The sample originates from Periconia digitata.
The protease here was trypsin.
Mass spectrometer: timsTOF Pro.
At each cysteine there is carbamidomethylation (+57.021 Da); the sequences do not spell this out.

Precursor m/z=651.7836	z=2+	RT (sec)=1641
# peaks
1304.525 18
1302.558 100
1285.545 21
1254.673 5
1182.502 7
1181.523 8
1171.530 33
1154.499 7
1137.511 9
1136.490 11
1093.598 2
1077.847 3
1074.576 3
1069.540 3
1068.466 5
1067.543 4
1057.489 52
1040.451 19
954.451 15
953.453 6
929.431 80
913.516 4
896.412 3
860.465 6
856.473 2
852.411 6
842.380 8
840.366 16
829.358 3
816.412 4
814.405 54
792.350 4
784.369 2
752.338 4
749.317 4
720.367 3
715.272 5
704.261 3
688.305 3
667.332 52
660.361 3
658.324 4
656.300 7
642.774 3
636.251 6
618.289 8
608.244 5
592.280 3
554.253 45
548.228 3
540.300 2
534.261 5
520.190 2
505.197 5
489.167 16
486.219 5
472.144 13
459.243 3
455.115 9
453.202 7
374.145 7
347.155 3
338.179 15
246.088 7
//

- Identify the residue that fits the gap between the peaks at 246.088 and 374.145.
  A gap of 128.057 fits glutamine (Q), residue mass 128.059.

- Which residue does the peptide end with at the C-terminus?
  Arginine, symbol R.

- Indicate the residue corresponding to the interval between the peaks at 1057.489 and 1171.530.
  A residue mass of 114.043, that of asparagine (N), matches the observed gap of 114.041.

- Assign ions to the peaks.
  1302.558 precursor, 929.431 y7, 814.405 y6, 1057.489 y8, 667.332 y5, 554.253 y4, 1171.530 y9, 1040.451 y8-17, 489.167 b4, 338.179 y2, 472.144 b4-17, 1154.499 y9-17, 246.088 b2, 453.202 y3, 374.145 b3, 636.251 b5, 608.244 a5, 505.197 internal NQDF, 749.317 b6, 642.774 precursor-18(2+)

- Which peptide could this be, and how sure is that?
  MNQDFLTDYR
Conf.: very high

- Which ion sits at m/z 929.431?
  m/z 929.431 represents y7, namely the last 7 residues (DFLTDYR), charge 1+.

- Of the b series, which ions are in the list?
  b2, b3, b4, b5 and b6.